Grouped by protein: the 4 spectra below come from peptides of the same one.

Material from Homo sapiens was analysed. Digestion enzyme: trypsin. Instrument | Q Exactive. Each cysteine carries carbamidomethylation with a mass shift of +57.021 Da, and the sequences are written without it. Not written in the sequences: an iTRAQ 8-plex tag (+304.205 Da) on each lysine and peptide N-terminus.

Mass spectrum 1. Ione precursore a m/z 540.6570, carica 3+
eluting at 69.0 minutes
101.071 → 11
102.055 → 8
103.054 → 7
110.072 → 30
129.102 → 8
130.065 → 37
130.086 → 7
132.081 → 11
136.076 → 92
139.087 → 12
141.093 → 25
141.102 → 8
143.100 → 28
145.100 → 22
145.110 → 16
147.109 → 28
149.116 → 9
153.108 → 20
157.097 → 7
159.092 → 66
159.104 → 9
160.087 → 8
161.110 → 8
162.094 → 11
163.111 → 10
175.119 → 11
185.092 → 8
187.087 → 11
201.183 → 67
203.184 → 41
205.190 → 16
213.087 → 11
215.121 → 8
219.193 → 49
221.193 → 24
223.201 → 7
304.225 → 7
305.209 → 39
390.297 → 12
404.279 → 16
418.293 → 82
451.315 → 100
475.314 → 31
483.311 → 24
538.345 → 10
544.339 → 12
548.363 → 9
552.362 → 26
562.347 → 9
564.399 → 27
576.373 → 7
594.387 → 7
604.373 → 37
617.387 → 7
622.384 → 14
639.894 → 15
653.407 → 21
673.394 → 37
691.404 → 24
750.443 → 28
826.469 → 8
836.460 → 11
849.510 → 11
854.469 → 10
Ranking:
#1 LWSYLTTK (confidence 99%)
Fragment annotation: 136.08 imm. Y, 159.09 imm. W, 305.21 tag ion, 390.30 a1, 418.29 b1, 451.32 y1, 552.36 y2, 576.37 a2, 604.37 b2, 653.41 y3, 673.39 b3-H2O, 691.40 b3, 826.47 a4, 836.46 b4-H2O, 854.47 b4

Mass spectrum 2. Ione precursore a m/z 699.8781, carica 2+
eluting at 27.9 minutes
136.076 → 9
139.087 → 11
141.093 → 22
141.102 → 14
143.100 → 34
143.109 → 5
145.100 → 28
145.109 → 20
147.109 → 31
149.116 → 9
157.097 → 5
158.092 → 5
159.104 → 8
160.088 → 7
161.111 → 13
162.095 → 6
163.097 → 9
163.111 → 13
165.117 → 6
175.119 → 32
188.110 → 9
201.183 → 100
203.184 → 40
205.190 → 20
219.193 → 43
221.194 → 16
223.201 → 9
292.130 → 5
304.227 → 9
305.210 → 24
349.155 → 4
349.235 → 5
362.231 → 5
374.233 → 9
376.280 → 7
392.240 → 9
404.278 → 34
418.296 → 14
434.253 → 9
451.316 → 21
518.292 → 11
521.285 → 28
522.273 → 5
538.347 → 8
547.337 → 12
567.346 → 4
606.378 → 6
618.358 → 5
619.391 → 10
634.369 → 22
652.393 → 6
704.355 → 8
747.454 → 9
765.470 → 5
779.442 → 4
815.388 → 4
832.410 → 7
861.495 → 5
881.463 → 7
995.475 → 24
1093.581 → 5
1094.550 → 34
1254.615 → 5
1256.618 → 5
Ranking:
#1 VYQGEITER (confidence 98%)
Fragment annotation: 136.08 imm. Y, 158.09 y1-NH3, 175.12 y1, 305.21 tag ion, 376.28 a1, 404.28 b1, 518.29 y4, 567.35 b2, 704.36 y6, 815.39 y7-NH3, 832.41 y7, 881.46 b5, 995.48 y8

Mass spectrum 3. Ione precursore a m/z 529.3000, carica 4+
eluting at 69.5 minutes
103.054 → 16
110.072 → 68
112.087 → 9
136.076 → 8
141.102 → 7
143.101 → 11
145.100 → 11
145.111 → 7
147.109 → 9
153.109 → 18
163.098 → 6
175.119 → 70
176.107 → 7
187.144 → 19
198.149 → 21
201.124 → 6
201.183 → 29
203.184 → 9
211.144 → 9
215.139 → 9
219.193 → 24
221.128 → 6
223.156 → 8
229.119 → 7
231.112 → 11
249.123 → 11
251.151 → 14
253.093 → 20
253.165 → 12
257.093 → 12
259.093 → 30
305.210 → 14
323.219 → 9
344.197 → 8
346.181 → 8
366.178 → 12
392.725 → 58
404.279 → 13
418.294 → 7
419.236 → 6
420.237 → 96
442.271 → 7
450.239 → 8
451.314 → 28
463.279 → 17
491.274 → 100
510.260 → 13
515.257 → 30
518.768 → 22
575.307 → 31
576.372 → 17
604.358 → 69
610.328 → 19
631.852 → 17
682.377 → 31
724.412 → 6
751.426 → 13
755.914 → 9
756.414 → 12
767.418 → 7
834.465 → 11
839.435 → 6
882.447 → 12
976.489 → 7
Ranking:
#1 DALFTILHDLRPQDR (confidence 90%)
Fragment annotation: 110.07 imm. H, 112.09 imm. R-NH3, 175.12 y1, 187.14 TI-CO internal, 201.12 DL-CO internal, 215.14 TI internal, 221.13 FT-CO internal, 223.16 LH-CO internal, 229.12 DL internal, 231.11 FT-H2O internal, 249.12 FT internal, 251.15 LH internal, 253.09 HD internal, 346.18 y8(3+), 366.18 LHD internal, 392.73 y6(2+), 420.24 b1, 450.24 y7(2+), 463.28 a2, 491.27 b2, 510.26 y8-NH3(2+), 515.26 y4, 518.77 y8(2+), 575.31 y9(2+), 576.37 a3, 604.36 b3, 631.85 y10(2+), 682.38 y11(2+), 751.43 b4, 755.91 y12(2+), 756.41 y12(2+) isotope, 767.42 y6-NH3, 834.47 b5-H2O, 882.45 y7-NH3

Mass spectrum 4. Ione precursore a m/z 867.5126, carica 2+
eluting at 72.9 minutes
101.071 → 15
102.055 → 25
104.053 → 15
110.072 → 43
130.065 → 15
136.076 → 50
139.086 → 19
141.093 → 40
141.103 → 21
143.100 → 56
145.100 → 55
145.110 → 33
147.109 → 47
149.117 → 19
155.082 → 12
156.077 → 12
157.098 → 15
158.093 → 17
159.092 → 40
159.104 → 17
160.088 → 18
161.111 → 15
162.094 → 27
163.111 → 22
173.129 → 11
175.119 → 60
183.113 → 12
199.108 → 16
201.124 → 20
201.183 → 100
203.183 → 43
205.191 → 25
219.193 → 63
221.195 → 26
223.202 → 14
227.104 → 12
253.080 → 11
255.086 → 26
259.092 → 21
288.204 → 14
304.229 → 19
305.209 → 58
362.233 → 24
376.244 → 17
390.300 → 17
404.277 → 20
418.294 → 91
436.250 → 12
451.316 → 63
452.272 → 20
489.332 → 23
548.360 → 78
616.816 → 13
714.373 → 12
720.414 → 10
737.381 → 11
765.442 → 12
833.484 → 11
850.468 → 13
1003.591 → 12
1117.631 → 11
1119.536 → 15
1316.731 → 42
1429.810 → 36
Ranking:
#1 IAQNGILGDFIIR (confidence 99%)
Fragment annotation: 101.07 imm. Q, 158.09 y1-NH3, 175.12 y1, 288.20 y2, 390.30 a1, 418.29 b1, 489.33 b2, 548.36 y4, 720.41 y6, 833.48 y7, 1003.59 y9, 1117.63 y10, 1316.73 y12, 1429.81 b11-NH3

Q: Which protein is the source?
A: Inter-alpha-trypsin inhibitor heavy chain H5 (ITIH5, Q86UX2).

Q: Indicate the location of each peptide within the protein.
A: VYQGEITER (106-114), IAQNGILGDFIIR (249-261), DALFTILHDLRPQDR (316-330), LWSYLTTK (576-583).

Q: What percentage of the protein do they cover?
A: They cover 5% of the protein, 45 of its 942 residues.